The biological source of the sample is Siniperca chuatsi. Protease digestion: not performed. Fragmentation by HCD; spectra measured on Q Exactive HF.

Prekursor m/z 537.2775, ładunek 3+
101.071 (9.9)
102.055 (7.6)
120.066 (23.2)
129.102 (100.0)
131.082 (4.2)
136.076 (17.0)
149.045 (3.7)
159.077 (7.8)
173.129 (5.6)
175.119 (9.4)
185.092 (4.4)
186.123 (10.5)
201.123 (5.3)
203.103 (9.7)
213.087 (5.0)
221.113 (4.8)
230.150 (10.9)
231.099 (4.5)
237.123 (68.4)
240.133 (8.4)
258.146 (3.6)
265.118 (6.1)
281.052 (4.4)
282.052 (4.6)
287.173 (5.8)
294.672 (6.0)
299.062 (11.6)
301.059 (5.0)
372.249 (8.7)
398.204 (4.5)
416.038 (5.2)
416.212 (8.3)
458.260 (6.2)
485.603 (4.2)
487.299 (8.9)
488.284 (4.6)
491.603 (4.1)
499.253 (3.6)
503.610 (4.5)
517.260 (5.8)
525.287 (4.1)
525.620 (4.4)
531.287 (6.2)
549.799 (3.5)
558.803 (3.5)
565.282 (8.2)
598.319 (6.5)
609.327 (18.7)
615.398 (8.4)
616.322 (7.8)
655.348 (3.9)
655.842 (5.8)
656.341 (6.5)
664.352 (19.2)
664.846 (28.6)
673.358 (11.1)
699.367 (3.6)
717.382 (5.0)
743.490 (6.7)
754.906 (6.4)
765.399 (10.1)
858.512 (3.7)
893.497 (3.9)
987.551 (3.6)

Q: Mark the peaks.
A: immonium Q (101.071) | immonium E (102.055) | immonium Y (136.076) | y1 (175.119) | a2 (237.123) | b2 (265.118) | y6++ (372.249) | y4 (487.299) | y9-H2O++ (549.799) | y9++ (558.803) | y10++ (609.327) | y5 (615.398) | y11-H2O++ (664.352) | y11-NH3++ (664.846) | y11++ (673.358) | y6 (743.490) | y7 (858.512) | y8 (987.551)

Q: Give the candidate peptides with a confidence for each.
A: TYQTEEDKKNVVR
Match probability: 0.99
Runners-up: none found

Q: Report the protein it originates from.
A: Fast skeletal muscle myosin heavy chain isoform 2 (G0YU49), residues 1854 to 1866; the same sequence is also encoded elsewhere (other genes: 3).